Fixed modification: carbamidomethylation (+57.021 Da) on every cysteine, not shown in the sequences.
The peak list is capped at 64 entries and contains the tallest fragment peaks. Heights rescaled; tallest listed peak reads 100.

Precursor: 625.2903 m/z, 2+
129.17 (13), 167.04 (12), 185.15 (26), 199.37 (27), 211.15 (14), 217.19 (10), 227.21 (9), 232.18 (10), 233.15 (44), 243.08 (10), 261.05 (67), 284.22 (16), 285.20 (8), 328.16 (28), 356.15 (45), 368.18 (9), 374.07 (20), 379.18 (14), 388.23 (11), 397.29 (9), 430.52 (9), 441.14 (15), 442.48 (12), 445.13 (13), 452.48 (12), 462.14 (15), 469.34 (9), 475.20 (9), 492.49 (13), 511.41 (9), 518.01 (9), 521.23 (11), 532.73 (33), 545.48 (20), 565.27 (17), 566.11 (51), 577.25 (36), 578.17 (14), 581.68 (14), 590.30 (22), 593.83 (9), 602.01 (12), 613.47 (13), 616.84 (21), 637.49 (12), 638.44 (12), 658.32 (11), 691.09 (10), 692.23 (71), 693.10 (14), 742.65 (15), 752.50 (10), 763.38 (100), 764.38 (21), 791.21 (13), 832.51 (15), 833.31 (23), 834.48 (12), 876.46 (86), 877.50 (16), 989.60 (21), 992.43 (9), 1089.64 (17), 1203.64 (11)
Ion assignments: y2 232.18 | a2 233.15 | b2-H2O 243.08 | b2 261.05 | b3-H2O 356.15 | b3 374.07 | y4-NH3 445.13 | y4 462.14 | b4-H2O 469.34 | y5 577.25 | y5 M+1 578.17 | y6 692.23 | y6 M+1 693.10 | y7 763.38 | y7 M+1 764.38 | y8 876.46 | y8 M+1 877.50 | y9 989.60
Match: EMILADDTEGR (firm)
Chemical formula: C50H84N14O21S | Calculated mass: 1248.5656 Da | Error: +0.3 ppm | Share of listed intensity explained: 47% | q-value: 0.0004 | Measured neutral mass: 1248.566 Da | Order taken from the database: E1-M2, T8-E9, G10-R11

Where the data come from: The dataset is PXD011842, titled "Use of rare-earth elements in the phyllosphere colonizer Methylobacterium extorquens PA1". The sample material stems from Methylorubrum extorquens PA1. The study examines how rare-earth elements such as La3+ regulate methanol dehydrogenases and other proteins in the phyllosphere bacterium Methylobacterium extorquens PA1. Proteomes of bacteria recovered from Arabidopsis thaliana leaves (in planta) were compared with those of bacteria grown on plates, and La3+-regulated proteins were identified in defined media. Sample details: strain: PA1; material: bacterial cells; setting: in planta (Arabidopsis thaliana phyllosphere). Enzymatic digestion was performed using trypsin. Instrument: Orbitrap Fusion; fragmentation: HCD. Fragments were measured at unit resolution, so match them within 0.5 m/z.